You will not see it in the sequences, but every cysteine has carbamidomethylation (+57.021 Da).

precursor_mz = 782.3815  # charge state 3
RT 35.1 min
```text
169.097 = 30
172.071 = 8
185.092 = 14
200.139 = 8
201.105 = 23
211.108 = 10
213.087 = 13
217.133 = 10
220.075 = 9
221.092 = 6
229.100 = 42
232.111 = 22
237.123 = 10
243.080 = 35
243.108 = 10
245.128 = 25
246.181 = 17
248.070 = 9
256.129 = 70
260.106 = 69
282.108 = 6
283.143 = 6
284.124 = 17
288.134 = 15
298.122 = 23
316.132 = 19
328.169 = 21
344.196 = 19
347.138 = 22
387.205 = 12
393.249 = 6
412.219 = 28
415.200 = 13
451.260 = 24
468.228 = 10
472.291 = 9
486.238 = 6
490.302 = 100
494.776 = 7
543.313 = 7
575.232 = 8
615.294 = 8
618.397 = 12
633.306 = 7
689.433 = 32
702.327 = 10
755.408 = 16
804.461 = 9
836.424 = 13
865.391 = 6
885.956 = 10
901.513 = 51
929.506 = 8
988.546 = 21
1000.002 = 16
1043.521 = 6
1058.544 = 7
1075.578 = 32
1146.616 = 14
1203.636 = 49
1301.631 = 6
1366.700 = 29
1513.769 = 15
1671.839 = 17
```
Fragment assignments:
246.181 y2 +VK
393.249 y3 +F
490.302 y4 +P
618.397 y5 +K
689.433 y6 +A
804.461 y7 +D
901.513 y8 +P
451.260 y8^2
988.546 y9 +S
494.776 y9^2
1075.578 y10 +S
1146.616 y11 +A
1203.636 y12 +G
1366.700 y13 +Y
1513.769 y14 +F
1671.839 y16 +GT
836.424 y16^2
885.956 y17^2 +V
1000.002 y19^2 +PM
1043.521 y20^2 +S
260.106 b2 +VC
347.138 b3 +S
575.232 b5 +PM
472.291 y4-H2O
1058.544 y10-NH3
232.111 a2
185.092 SP internal
200.139 AK internal
201.105 PM-CO internal
213.087 PD internal
217.133 PF-CO internal
220.075 CS-CO internal
221.092 YG internal
229.100 PM internal
245.128 PF internal
248.070 CS internal
284.124 PDA internal
298.122 SPM-H2O internal
316.132 SPM internal
328.169 PMV internal
344.196 PFV internal
412.219 PDAK internal
415.200 SPMV internal
486.238 PMVGT internal
633.306 PMVGTF internal
Proposed peptide: VCSPMVGTFYGASSPDAKPFVK, 99%
Chemical formula: C106H161N25O31S2
Mass error: -0.2 ppm
Explained intensity: 77%
Bond coverage: 17 of 21
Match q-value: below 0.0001
Organism: Aliivibrio salmonicida
Neutral mass: 2344.123 Da
Stretches of unproven order: V1-C2, P4-M5, G7-T8, V21-K22

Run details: This one is from Aliivibrio salmonicida LFI1238. Conditions of this sample: strain: LFI1238; medium: minimal medium with 1% beta-chitin as sole carbon source; time: mid-exponential phase. Protein cleavage by trypsin. Instrument: Q Exactive; fragmentation: HCD.